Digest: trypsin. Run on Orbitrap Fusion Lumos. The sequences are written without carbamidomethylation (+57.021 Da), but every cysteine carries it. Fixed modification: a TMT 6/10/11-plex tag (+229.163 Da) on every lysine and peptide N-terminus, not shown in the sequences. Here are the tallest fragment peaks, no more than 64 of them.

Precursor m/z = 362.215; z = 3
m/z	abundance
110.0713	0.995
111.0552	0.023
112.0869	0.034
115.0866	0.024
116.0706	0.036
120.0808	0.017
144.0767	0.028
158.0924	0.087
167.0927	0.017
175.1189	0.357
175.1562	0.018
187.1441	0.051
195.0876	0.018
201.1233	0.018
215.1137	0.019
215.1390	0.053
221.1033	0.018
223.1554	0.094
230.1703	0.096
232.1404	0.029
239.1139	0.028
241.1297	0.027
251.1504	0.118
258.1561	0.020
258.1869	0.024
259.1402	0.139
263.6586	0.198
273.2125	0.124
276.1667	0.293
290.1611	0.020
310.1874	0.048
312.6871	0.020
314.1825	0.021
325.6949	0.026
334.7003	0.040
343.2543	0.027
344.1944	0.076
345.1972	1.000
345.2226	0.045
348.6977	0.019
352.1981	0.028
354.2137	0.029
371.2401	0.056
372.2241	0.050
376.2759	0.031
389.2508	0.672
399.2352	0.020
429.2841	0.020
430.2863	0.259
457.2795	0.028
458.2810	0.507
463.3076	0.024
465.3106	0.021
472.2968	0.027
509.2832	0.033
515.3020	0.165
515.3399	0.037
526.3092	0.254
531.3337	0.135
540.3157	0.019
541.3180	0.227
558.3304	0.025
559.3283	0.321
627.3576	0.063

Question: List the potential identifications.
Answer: DLTHLTR
Reliability: 99%
Alternatives: none found

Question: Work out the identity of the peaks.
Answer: 110.07 [immonium H]; 112.09 [immonium R-NH3]; 158.09 [y1-NH3]; 175.12 [y1]; 187.14 [internal-LT-CO]; 215.14 [internal-LT]; 221.10 [internal-TH-H2O]; 223.16 [internal-HL-CO]; 230.17 [whole tag]; 239.11 [internal-TH]; 251.15 [internal-HL]; 258.16 [y2-H2O]; 259.14 [y2-NH3]; 263.66 [y4++]; 276.17 [y2]; 314.18 [y5++]; 345.20 [b1]; 348.70 [b4++]; 352.20 [internal-LTH]; 371.24 [y3-H2O]; 372.22 [y3-NH3]; 389.25 [y3]; 430.29 [a2]; 458.28 [b2]; 509.28 [y4-NH3]; 526.31 [y4]; 531.33 [a3]; 541.32 [b3-H2O]; 559.33 [b3]; 627.36 [y5]

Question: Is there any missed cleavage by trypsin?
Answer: No site was missed.